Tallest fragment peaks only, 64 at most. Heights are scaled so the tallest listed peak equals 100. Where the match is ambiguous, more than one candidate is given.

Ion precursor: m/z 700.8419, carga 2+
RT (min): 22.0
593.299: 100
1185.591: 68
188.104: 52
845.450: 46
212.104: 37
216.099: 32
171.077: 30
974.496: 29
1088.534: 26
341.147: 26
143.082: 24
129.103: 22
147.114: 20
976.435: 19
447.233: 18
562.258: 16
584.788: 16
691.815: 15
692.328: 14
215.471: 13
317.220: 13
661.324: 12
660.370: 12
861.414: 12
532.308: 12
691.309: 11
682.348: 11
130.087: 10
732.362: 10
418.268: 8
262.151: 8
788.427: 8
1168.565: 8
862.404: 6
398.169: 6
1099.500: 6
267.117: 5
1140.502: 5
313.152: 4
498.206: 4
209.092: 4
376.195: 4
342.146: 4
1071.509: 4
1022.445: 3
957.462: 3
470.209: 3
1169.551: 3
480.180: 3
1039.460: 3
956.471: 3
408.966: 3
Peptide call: NTPNEGQQNTGLK
Assignment confidence: 99%
PTMs: none; Monoisotopic mass: 1399.6692 Da; Precursor mass error: +0.1 ppm; Intensity explained: 69%; Bonds covered: 10 of 12; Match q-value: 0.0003
Ions assigned:
593.299,y11++
1185.591,y11+
188.104,a2+
845.450,y8+
212.104,internal PN
216.099,b2+
974.496,y9+
1088.534,y10+
341.147,internal PNE
129.103,y1-H2O+
147.114,y1+
584.788,y11-NH3++
692.328,precursor-NH3++
317.220,y3+
660.370,y6+
532.308,y5+
130.087,y1-NH3+
418.268,y4+
788.427,y7+
1168.565,y11-NH3+
398.169,internal PNEG
313.152,b3+
1071.509,y10-NH3+
957.462,y9-NH3+

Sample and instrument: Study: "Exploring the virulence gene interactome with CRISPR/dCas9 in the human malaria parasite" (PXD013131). Material from Plasmodium falciparum 3D7 was analysed. Experimental condition: strain: 3D7. The digesting enzyme was trypsin. For these measurements the instrument was Q Exactive HF-X and fragmentation was done by HCD.